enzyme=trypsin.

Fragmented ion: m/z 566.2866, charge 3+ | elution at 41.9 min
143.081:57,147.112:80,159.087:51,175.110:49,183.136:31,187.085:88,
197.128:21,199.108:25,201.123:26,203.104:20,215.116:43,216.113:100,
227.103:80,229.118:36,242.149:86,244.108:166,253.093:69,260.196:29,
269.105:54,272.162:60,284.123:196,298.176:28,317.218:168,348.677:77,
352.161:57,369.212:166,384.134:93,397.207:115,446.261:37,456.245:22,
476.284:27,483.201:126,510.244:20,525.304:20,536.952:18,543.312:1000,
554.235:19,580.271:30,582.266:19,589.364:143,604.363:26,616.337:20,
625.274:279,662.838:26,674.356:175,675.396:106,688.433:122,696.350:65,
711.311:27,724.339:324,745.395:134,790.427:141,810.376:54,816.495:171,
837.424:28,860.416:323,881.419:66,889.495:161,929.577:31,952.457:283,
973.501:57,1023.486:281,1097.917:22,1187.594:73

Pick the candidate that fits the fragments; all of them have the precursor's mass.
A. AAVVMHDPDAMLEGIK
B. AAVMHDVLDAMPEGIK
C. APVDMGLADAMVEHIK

Pick B, AAVMHDVLDAMPEGIK.

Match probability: 0.99
Marked peaks: 143.081 [b2], 147.112 [y1], 199.108 [internal PE-CO], 201.123 [internal LD-CO], 227.103 [internal PE], 229.118 [internal LD], 242.149 [b3], 253.093 [internal HD], 260.196 [y2], 269.105 [internal MH], 272.162 [y5²⁺], 284.123 [internal PEG], 317.218 [y3], 352.161 [internal HDV], 384.134 [internal MHD], 397.207 [internal PEGI], 446.261 [y4], 483.201 [internal VMHD], 510.244 [b5], 525.304 [y5-H2O], 543.312 [y5], 625.274 [b6], 662.838 [y12²⁺], 674.356 [y6], 696.350 [a7], 724.339 [b7], 745.395 [y7], 837.424 [b8], 860.416 [y8], 952.457 [b9], 973.501 [y9], 1023.486 [b10], 1187.594 [y11]